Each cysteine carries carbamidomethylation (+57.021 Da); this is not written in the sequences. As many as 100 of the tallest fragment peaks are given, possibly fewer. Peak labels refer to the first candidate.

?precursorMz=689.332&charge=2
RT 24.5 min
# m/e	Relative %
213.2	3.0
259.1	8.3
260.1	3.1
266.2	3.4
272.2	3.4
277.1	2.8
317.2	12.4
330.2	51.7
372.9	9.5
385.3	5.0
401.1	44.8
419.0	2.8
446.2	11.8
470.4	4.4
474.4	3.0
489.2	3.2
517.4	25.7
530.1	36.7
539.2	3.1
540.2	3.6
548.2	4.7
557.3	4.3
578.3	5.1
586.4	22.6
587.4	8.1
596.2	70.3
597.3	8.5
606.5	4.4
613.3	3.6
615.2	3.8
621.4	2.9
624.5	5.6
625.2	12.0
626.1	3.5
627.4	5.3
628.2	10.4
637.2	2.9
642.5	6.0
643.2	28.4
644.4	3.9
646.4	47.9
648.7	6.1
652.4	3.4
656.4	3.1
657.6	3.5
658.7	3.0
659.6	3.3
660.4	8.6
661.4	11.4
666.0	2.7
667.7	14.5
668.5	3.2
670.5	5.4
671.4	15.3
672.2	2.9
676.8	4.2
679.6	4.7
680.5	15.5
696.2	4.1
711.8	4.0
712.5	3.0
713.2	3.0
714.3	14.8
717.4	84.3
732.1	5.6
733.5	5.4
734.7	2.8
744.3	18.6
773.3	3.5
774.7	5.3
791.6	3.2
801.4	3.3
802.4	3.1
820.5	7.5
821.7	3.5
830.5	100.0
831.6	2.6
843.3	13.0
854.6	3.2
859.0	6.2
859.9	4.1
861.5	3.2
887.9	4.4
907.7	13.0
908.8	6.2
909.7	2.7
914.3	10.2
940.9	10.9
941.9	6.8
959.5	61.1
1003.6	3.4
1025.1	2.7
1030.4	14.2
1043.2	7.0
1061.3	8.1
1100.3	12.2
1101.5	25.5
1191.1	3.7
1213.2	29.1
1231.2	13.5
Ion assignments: y3 (317.2); y4 (446.2); y5 (517.4); y6 (646.4); y7 (717.4); y8 (830.5); y9 (959.5); y10 (1030.4); y11 (1101.5); b2 (277.1); b5 (548.2); b6 (661.4); b2-H2O (259.1); b3-H2O (330.2); b4-H2O (401.1); b5-H2O (530.1); b6-H2O (643.2); b7-H2O (714.3); prec-H2O^2 (680.5); b6-H2O isotope (644.4); y8 isotope (831.6)
Suggested sequence: EM[+15.9949]AAELAEAEGIK (confidence 99%)
Modifications: oxidation on M2
Formula: C57H96N14O23S
Monoisotopic mass: 1376.6493 Da
Intensity explained: 53%
Cleavages seen: 9 of 12
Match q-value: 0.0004
Species: Acetobacterium wieringae
Specificity: one end was not made by the enzyme
Order not fixed by the main ion series: E1-M2, G11-K13

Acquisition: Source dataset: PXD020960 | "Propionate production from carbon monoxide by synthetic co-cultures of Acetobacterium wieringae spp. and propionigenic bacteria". Species listed for the study: Acetobacterium wieringae and Anaerotignum neopropionicum DSM 3847. The sample: strain: Acetobacterium wieringae strain JM + Anaerotignum neopropionicum DSM 3847; material: cell pellet; treatment: carbon monoxide with 20 mM acetate; medium: basal medium with 1 mM formate, 0.1 g/L yeast extract, 20 mM acetate, CO/N2/CO2 (50:30:20) headspace; time: day 15; extract: SDS lysate, in-gel trypsin digest; fraction: gel slice 2. Digestion enzyme: trypsin. Mass spectrometer: LTQ Orbitrap. Fragmentation method: CID. Fragments were measured at unit resolution, so match them within 0.5 m/z.